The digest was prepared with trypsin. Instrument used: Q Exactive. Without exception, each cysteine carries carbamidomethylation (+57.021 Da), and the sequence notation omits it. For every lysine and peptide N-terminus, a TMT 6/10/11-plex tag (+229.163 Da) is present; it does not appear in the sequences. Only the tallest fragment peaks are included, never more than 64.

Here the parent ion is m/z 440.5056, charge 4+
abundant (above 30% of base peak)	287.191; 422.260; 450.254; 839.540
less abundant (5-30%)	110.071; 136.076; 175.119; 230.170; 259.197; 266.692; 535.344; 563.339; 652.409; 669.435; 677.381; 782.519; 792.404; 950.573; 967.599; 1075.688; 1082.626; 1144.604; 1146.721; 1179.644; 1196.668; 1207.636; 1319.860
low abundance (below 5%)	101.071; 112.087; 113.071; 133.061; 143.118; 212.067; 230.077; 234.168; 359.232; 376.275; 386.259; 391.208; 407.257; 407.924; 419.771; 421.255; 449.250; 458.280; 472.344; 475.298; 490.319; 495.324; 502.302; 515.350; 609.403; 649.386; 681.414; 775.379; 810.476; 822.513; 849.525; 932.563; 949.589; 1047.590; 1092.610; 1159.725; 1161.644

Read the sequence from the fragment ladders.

The neutral mass is 1757.993 Da for the 4+ precursor at m/z 440.5056.

y series | from C-terminus | start H2O + H+ (19.018):
y1 175.119: +156.101 = R
y3 669.435: +494.316 = a gap consistent with H + K(+229.16)
y4 782.519: +113.084 = L/I
y5 839.540: +57.021 = G
y6 967.599: +128.059 = Q
y7 1082.626: +115.027 = D
y8 1196.668: +114.042 = N
Final y -> MH+: 562.33 = a gap that this step does not resolve

Beginning at a proton (1.007), read the b ions from the N-terminus:
b1 287.191: +286.184 = G with the terminal +229.16
b2 450.254: +163.063 = Y
b3 563.339: +113.085 = L/I
b4 677.381: +114.042 = N
b5 792.404: +115.023 = D

Putting the steps together: GYLNDQGL<494.316>R. This is not a full sequence. I and L are not distinguished.

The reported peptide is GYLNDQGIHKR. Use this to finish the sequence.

The gap of 494.316 is HK(tmt), calculated 494.317.
Peptide mass: 1757.994 Da (calculated).

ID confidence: almost certain, 99%
Peak assignments:
  101.07 imm Q
  110.07 imm H
  112.09 imm R-NH3
  136.08 imm Y
  175.12 y1
  230.08 int. ND
  230.17 tag ion
  259.20 a1
  266.69 y2++
  287.19 b1
  422.26 a2
  450.25 b2
  495.32 int. HK
  515.35 y2-NH3
  535.34 a3
  563.34 b3
  649.39 a4
  652.41 y3-NH3
  669.44 y3
  677.38 b4
  775.38 b5-NH3
  782.52 y4
  792.40 b5
  822.51 y5-NH3
  839.54 y5
  950.57 y6-NH3
  967.60 y6
  1082.63 y7
  1179.64 y8-NH3
  1196.67 y8